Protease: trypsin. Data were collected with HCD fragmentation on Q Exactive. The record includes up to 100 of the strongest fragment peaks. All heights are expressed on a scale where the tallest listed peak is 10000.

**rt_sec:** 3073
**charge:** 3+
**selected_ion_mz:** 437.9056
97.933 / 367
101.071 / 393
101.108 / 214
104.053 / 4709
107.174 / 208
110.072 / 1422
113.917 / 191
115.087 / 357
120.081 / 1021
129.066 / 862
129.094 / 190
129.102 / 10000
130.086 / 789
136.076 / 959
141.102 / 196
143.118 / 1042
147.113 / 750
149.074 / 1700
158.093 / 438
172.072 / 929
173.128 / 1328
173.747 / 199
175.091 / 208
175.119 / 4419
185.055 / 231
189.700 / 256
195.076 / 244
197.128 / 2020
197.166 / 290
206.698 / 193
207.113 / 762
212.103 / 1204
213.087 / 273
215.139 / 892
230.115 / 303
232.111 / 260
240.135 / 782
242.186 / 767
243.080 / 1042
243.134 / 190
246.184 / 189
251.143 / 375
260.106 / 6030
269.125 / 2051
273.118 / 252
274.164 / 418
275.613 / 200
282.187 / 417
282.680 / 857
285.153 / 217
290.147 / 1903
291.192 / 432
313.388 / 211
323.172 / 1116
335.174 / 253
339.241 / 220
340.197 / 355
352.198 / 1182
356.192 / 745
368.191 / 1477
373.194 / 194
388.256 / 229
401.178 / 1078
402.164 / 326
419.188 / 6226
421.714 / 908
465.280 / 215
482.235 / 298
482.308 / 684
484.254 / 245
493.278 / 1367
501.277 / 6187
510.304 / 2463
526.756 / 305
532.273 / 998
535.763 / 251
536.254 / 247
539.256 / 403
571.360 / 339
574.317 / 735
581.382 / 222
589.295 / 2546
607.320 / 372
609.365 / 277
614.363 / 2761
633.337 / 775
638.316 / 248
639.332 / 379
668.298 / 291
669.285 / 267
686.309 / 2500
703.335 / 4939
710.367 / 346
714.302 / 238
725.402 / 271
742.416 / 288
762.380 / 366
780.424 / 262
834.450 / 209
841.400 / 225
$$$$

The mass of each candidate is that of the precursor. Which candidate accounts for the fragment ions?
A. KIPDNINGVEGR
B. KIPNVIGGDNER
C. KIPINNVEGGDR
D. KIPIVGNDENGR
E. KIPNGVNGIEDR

E; KIPNGVNGIEDR.

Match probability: 0.99
Peak annotations:
175.119 y1+
290.147 y2+
419.188 y3+
532.273 y4+
589.295 y5+
703.335 y6+
535.763 y10++
242.186 b2+
339.241 b3+
510.304 b5+
609.365 b6+
158.093 y1-NH3+
273.118 y2-NH3+
401.178 y3-H2O+
402.164 y3-NH3+
686.309 y6-NH3+
526.756 y10-H2O++
493.278 b5-NH3+
101.108 a1+
482.308 a5+
581.382 a6+
269.125 internal PNG
285.153 internal NGI
368.191 internal PNGV
482.235 internal PNGVN
539.256 internal PNGVNG